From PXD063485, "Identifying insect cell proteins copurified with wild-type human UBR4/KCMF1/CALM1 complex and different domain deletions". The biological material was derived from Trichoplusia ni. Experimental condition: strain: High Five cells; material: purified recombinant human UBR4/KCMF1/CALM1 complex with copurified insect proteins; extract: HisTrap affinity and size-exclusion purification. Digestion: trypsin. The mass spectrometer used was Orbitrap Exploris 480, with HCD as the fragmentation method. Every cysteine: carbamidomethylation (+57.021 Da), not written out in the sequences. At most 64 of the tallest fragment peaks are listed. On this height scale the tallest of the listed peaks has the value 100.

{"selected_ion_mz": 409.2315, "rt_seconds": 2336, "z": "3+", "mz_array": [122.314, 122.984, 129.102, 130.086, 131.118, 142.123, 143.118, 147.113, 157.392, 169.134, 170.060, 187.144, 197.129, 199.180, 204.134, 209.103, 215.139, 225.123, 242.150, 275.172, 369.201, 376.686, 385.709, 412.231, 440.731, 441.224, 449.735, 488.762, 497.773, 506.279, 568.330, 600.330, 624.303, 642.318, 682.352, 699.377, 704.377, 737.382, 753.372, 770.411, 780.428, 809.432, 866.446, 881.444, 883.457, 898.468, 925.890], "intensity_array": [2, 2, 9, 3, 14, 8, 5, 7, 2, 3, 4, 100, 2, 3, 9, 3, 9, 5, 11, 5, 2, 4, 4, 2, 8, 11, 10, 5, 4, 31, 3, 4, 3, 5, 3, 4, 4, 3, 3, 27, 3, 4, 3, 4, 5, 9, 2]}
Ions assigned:
147.113	y1
204.134	y2
275.172	y3
412.231	y4
568.330	y5
699.377	y6
770.411	y7
385.709	y7++
898.468	y8
449.735	y8++
506.279	y9++
215.139	b2
129.102	y1-H2O
130.086	y1-NH3
682.352	y6-NH3
881.444	y8-NH3
441.224	y8-NH3++
497.773	y9-NH3++
197.129	b2-H2O
187.144	a2
209.103	internal-HA
242.150	internal-LQ
Best match: TILQAMRHAGK, probability 0.99
Modified residues: none
Formula: C52H92N18O14S
Calculated monoisotopic mass: 1224.6761 Da
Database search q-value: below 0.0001
Protein match: Asparagine--tRNA ligase, cytoplasmic (LOC113503013, A0A7E5WIQ6)
Protein positions: 34-44
Taxon: Trichoplusia ni
Observed mass: 1224.673 Da
Residues the ladder does not order: T1-I2